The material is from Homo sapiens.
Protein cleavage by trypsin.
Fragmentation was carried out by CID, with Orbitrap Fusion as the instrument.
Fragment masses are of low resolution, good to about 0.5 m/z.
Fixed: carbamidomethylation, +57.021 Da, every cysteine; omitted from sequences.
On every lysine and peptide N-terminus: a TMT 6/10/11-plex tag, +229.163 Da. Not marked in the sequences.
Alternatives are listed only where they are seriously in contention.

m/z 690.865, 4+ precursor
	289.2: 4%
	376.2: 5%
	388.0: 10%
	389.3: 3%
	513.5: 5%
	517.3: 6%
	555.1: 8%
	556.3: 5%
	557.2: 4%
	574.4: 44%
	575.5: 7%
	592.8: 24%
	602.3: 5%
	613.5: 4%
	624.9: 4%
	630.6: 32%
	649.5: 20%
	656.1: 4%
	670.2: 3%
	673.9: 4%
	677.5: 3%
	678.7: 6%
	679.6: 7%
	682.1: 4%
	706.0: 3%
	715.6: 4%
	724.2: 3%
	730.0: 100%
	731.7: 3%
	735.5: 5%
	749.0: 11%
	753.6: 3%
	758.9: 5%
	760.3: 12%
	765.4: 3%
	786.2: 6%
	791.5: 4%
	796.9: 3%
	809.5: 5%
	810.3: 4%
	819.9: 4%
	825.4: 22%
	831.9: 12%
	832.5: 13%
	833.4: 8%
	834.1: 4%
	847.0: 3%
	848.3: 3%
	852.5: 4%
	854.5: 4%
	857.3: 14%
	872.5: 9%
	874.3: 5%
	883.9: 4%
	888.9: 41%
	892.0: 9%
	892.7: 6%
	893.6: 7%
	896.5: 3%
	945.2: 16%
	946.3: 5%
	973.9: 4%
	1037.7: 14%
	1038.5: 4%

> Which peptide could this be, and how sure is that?
DPDEGVSPEHLEQLLGQLGQTLR
Posterior probability: 0.99

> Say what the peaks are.
389.3: y(3) | 517.3: y(4) | 574.4: y(5) | 872.5: y(8) | 831.9: b(13)++ | 888.9: b(14)++ | 945.2: b(15)++ | 1037.7: b(17)++ | 854.5: y(8)-H2O | 575.5: y(5) M+1

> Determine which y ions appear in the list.
y3, y4, y5 and y8.

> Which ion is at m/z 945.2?
m/z 945.2 = b(15)++; the first 15 residues (DPDEGVSPEHLEQLL), charge 2+.

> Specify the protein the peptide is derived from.
Codanin-1 (CDAN1, Q8IWY9), residues 1043 to 1065.

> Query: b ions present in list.
b13, b14, b15 and b17.